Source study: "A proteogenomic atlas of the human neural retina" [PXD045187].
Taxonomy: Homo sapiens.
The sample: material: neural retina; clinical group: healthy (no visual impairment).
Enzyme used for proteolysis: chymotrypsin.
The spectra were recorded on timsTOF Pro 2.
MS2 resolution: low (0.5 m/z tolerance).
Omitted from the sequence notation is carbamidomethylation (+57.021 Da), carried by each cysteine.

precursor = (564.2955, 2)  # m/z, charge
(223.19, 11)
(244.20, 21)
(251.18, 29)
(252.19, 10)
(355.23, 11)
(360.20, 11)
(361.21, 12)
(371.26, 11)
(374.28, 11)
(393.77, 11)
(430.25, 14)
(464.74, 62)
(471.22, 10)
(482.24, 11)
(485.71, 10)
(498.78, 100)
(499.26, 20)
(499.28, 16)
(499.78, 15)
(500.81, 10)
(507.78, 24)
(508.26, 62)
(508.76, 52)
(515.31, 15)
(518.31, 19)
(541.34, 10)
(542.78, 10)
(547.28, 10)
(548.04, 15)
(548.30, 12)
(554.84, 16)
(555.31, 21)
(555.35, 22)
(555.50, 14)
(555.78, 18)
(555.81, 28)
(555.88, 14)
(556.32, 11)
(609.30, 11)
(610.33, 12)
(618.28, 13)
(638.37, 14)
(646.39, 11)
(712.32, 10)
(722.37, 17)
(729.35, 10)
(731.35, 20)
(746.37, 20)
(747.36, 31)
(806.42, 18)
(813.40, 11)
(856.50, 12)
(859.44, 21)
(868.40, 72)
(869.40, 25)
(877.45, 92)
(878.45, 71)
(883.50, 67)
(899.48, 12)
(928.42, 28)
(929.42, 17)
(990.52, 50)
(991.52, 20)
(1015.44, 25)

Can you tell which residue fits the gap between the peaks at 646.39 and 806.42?
The observed gap, 160.03, agrees with the residue mass of cysteine (C) with carbamidomethylation, 160.03.

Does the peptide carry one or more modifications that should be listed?
None to report.

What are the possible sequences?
{"HLACKEEKL": "99%"}

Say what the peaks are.
a2 223.19
b2 251.18
y3-H2O 371.26
b4 482.24
b8^2 498.78
y4 518.31
precursor-H2O^2 555.35
b5 610.33
y5 646.39
b6-NH3 722.37
y6 806.42
y7-H2O 859.44
b7 868.40
b7 M+1 869.40
y7 877.45
y8 990.52
y8 M+1 991.52